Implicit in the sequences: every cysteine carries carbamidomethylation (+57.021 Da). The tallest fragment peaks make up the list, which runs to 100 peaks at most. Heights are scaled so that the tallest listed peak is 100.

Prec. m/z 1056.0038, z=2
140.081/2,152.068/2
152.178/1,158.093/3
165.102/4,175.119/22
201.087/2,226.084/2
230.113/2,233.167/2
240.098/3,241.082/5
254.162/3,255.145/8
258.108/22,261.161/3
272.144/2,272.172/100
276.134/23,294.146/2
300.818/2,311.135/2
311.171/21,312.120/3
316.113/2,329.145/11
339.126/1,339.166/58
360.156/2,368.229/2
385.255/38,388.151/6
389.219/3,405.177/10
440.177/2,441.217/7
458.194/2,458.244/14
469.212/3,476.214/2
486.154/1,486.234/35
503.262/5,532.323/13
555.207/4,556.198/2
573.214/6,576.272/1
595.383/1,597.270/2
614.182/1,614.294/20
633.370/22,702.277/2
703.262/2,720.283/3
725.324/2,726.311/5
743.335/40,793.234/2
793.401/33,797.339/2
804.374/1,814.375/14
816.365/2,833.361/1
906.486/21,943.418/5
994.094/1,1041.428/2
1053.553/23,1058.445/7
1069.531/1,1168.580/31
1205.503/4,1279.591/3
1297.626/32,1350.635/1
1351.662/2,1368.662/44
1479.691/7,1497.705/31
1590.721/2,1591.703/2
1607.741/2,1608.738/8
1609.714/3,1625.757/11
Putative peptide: (pyro)-QNLFQEAEDFLCTFLPR
ID confidence: 0.99
PTMs: cyclisation to pyroglutamate on the N-terminus
Theoretical neutral mass: 2109.9830 Da
Precursor mass error: +4.8 ppm
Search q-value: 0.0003
Neutral mass: 2109.993 Da
Order taken from the database: Q1-N2
Fragment annotation: 158.093 is y1-NH3, 175.119 is y1, 201.087 is internal-EA, 226.084 is b2, 230.113 is internal-QE-CO, 240.098 is internal-QE-H2O, 254.162 is y2-H2O, 255.145 is y2-NH3, 258.108 is internal-QE, 261.161 is internal-LF, 272.172 is y2, 276.134 is internal-FQ, 311.135 is internal-QEA-H2O, 311.171 is a3, 316.113 is internal-AED, 329.145 is internal-QEA, 339.166 is b3, 368.229 is y3-NH3, 385.255 is y3, 389.219 is internal-LFQ, 405.177 is internal-FQE, 469.212 is b4-NH3, 476.214 is internal-FQEA, 486.234 is b4, 503.262 is internal-NLFQ, 532.323 is y4, 597.270 is b5-NH3, 614.294 is b5, 633.370 is y5, 725.324 is b6-H2O, 726.311 is b6-NH3, 743.335 is b6, 793.401 is y6, 797.339 is b7-NH3, 804.374 is y13-H2O++, 814.375 is b7, 906.486 is y7, 943.418 is b8, 1053.553 is y8, 1058.445 is b9, 1168.580 is y9, 1205.503 is b10, 1297.626 is y10, 1368.662 is y11, 1479.691 is y12-H2O, 1497.705 is y12, 1607.741 is y13-H2O, 1608.738 is y13-NH3, 1625.757 is y13

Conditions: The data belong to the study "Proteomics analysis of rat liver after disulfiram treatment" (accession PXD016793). Sample source (organism): Rattus norvegicus. For digestion, trypsin was used. Instrument: Q Exactive (fragmentation by HCD).